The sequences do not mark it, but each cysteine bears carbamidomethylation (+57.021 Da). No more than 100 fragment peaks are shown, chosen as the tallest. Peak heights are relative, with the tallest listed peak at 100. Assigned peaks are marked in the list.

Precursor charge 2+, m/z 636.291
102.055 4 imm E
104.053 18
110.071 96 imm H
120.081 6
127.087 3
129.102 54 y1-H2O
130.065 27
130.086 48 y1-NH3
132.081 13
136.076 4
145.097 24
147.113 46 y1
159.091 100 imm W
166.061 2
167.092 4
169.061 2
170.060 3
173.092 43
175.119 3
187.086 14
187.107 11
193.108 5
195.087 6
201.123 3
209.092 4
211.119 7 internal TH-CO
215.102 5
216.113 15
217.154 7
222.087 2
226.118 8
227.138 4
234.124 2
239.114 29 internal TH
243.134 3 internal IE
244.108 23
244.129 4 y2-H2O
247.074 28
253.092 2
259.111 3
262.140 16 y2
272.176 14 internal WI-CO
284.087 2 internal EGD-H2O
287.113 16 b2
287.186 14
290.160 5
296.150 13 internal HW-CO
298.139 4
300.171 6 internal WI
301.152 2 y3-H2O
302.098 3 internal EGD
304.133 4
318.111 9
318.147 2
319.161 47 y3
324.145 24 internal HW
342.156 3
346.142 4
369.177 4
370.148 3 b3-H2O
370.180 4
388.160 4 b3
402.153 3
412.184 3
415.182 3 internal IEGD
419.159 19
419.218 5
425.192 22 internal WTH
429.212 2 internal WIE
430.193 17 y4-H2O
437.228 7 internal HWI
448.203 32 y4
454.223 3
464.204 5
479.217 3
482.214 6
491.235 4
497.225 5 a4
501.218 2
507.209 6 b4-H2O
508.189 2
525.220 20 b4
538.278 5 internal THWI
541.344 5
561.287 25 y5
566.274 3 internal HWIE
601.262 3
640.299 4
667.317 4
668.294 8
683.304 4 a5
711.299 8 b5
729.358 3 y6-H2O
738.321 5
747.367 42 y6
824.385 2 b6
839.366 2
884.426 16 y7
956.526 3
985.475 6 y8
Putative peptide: [Carbamyl]-GWTHWIEGDK (secure, 99%)
PTMs: carbamylation on the N-terminus
Elemental formula: C58H78N16O17
Monoisotopic mass: 1270.5731 Da
Organism: Homo sapiens
Neutral mass: 1270.567 Da

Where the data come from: Sample species: Homo sapiens. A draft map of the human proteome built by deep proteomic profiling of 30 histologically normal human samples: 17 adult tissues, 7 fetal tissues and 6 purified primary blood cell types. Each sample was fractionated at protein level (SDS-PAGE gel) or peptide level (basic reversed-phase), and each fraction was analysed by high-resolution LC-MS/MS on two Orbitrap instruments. The sample: clinical group: histologically normal; time: adult; material: monocytes; extract: basic reversed-phase peptide fractionation; method: basic reversed-phase fractionation, LTQ Orbitrap Velos; fraction: 11. Peptides were generated by digestion with trypsin. Fragmentation by HCD.